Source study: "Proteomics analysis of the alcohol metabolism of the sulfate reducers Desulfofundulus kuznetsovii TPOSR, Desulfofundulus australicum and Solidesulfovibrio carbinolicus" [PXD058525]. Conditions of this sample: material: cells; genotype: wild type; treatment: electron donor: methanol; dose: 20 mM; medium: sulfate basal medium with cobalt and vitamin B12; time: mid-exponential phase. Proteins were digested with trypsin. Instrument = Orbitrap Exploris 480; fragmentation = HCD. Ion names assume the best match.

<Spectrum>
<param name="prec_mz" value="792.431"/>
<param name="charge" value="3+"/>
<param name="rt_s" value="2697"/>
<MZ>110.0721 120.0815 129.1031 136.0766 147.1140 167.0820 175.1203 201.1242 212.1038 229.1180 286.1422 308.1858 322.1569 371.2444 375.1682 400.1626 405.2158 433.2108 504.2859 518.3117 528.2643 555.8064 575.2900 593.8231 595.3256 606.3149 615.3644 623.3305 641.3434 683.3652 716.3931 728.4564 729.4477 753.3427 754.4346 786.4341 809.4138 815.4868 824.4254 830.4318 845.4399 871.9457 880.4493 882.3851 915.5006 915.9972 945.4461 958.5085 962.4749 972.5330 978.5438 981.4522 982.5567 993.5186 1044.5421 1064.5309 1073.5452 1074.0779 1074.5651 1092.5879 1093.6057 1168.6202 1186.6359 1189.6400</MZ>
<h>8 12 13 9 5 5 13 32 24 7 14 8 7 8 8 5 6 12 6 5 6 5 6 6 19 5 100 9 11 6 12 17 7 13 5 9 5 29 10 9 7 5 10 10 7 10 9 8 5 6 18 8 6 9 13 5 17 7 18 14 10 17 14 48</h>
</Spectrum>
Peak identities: [(110.0721, "imm H"), (120.0815, "imm F"), (136.0766, "imm Y"), (175.1203, "y1"), (201.1242, "a2"), (212.1038, "PN internal"), (229.1180, "b2"), (286.1422, "b3"), (308.1858, "y5 2+"), (371.2444, "y3"), (375.1682, "PNY internal"), (400.1626, "HFD internal"), (405.2158, "a4"), (433.2108, "b4"), (504.2859, "FDKI internal"), (518.3117, "y4"), (528.2643, "b9-H2O 2+"), (575.2900, "PNYSL internal"), (593.8231, "b10 2+"), (595.3256, "y10 2+"), (615.3644, "y5"), (683.3652, "b6"), (716.3931, "y18 3+"), (728.4564, "y6"), (786.4341, "prec-H2O 3+"), (815.4868, "y7"), (824.4254, "b14 2+"), (830.4318, "b7"), (871.9457, "b15-H2O 2+"), (915.5006, "y15 2+"), (915.9972, "y15 2+ M+1"), (945.4461, "b8"), (978.5438, "y8"), (1073.5452, "b9"), (1074.0779, "y18 2+"), (1074.5651, "y9-H2O"), (1092.5879, "y9"), (1168.6202, "b10-H2O"), (1186.6359, "b10"), (1189.6400, "y10")]
Possible sequences:
1) DIGFIHFDKIPNYSLPFPVR, 0.99
Chemical formula: C115H167N27O28 | Monoisotopic mass: 2374.2474 Da | Intensity explained: 76% | Cleavages seen: 17 of 19